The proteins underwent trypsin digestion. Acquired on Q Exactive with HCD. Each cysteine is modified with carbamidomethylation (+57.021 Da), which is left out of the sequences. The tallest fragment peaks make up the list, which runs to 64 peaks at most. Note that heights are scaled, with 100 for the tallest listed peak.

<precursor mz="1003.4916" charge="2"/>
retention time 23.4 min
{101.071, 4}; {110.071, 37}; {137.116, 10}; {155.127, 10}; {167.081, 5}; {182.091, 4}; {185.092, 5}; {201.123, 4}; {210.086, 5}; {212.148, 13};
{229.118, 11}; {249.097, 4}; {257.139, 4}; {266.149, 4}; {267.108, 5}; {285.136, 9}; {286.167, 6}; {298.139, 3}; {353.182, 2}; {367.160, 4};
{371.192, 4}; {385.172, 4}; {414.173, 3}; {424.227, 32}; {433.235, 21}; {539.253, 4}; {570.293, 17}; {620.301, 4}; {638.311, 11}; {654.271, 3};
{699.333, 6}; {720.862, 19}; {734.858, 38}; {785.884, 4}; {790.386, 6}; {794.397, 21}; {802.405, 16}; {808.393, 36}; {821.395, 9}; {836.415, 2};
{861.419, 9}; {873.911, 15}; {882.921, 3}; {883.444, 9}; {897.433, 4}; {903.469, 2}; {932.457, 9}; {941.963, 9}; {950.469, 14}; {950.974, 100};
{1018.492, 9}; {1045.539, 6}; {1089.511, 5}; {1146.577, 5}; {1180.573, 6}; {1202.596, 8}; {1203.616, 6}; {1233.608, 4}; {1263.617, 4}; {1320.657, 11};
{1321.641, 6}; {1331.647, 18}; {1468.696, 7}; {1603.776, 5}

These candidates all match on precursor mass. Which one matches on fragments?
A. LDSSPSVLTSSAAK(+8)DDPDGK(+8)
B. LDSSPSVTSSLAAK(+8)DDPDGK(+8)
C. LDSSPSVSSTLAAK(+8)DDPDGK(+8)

C, which is LDSSPSVSSTLAAK(+8)DDPDGK(+8). b and y ions with a match: 11 for A, 12 for B and 14 for C.

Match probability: 90%
Interpreted peaks: {"y1": 155.127, "y2": 212.148, "y4": 424.227, "y5": 539.253, "y6": 654.271, "y7": 790.386, "y8": 861.419, "y9": 932.457, "y10": 1045.539, "y11": 1146.577, "y12": 1233.608, "y13": 1320.657, "y16": 1603.776, "y16²⁺": 802.405, "b2": 229.118, "y1-H2O": 137.116, "b3-H2O": 298.139, "b4-H2O": 385.172, "a2": 201.123, "int SPSV": 371.192}